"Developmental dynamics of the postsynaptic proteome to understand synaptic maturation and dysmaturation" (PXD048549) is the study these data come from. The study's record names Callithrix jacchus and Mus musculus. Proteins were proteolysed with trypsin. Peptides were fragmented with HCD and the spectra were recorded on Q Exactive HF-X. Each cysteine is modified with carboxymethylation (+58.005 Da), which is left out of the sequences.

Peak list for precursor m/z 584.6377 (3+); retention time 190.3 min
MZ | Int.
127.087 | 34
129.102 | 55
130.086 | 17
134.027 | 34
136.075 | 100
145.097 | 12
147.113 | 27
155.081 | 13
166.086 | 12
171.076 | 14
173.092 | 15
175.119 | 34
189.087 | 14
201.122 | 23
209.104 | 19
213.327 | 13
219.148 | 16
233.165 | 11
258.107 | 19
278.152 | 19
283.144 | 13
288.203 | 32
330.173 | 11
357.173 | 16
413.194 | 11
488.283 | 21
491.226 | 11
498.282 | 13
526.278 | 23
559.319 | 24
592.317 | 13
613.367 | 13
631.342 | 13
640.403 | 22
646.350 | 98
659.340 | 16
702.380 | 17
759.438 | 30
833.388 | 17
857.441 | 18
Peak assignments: 166.09 y1, 491.23 y4, 155.08 b2, 659.34 b7, 330.17 b7(2+), 631.34 b12(2+), 127.09 a2
Leading candidate: GPGGRPHFLTQLHSTF
Confidence: fair, 75%
Observed mass: 1750.891 Da